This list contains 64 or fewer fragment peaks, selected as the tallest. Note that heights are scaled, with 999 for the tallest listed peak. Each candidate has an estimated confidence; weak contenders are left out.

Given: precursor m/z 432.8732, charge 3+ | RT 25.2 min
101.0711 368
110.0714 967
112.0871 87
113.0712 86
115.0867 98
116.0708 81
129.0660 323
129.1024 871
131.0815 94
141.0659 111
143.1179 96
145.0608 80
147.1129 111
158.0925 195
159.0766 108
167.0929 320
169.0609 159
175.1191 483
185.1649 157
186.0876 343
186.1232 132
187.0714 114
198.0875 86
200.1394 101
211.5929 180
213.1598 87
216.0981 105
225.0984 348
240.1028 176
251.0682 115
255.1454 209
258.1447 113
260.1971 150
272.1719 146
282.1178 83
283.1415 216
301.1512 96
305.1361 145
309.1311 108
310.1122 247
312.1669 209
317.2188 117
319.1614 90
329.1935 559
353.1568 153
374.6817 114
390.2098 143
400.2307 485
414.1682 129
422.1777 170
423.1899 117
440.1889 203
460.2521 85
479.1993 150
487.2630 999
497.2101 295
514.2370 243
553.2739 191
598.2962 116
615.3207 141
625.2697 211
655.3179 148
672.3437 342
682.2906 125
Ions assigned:
175.1191  y1 +R
272.1719  y2 +P
329.1935  y3 +G
400.2307  y4 +A
487.2630  y5 +S
615.3207  y6 +Q
672.3437  y7 +G
225.0984  b2 +HS
353.1568  b3 +Q
440.1889  b4 +S
497.2101  b5 +G
625.2697  b6 +Q
682.2906  b7 +G
158.0925  y1-NH3
255.1454  y2-NH3
312.1669  y3-NH3
598.2962  y6-NH3
655.3179  y7-NH3
422.1777  b4-H2O
211.5929  b4-H2O++
479.1993  b5-H2O
240.1028  b5-H2O++
129.0660  internal-AG
131.0815  internal-SA-CO
141.0659  internal-SA-H2O
145.0608  internal-SG
159.0766  internal-SA
186.0876  internal-GQ
198.0875  internal-SQ-H2O
216.0981  internal-SQ
101.0711  Q immonium
110.0714  H immonium
112.0871  R-NH3 immonium
Suggested sequence: HSQSGQGQSAGPR
Est. probability: 0.99
Chemical formula: C50H81N21O20 | Calculated monoisotopic mass: 1295.5967 Da | Precursor error: +0.8 ppm | Share of listed intensity explained: 64% | Backbone bonds with an ion: 11 of 12 | Residues whose order the peaks leave open: H1-S2

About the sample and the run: In terms of species, the sample is from Homo sapiens. Experimental condition: material: skin stratum corneum (tape strip); clinical group: actinic keratosis lesion. Protein digestion was performed with trypsin. How were the spectra acquired? On Q Exactive, using HCD.